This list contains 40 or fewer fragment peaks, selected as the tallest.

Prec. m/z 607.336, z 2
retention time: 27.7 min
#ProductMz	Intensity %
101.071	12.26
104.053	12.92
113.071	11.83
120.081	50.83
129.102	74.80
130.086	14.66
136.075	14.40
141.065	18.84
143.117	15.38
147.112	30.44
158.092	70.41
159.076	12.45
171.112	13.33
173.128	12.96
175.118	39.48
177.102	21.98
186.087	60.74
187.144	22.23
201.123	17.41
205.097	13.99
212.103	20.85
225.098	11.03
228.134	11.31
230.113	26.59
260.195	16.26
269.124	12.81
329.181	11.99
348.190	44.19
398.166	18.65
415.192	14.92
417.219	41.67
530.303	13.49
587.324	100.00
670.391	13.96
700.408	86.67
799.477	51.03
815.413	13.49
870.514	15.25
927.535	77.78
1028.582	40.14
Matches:
- NATGAVLGIGGQR, probability 99%
Theoretical neutral mass: 1212.6575 Da | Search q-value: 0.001 | Protein: K Homology domain-containing protein (PCOR1329_LOCUS65216, A0ABN9W9C3) | Measured neutral mass: 1212.657 Da | Order not shown by the fragments: N1-A2, G10-Q12
Peaks accounted for:
587.324,y6
700.408,y7
927.535,y10
158.092,a2
186.087,b2
799.477,y8
417.219,y4
1028.582,y11
175.118,y1
230.113,ATG internal
212.103,ATG-H2O internal
141.065,TG-H2O internal
398.166,b5-NH3
143.117,AV-CO internal
870.514,y9
415.192,b5
530.303,y5
171.112,AV internal
269.124,b3-H2O
159.076,TG internal
101.071,Q immonium
329.181,TGAV internal
228.134,GAV internal

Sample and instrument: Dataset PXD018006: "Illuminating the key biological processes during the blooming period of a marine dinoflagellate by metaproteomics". The sample was prepared from Prorocentrum donghaiense. Recorded for this sample: material: cells (field phytoplankton); setting: coastal sea, dinoflagellate bloom area; extract: tryptic peptides, high-pH reversed-phase fraction. The sample was digested using trypsin. Peptides were fragmented with HCD and the spectra were recorded on Q Exactive HF.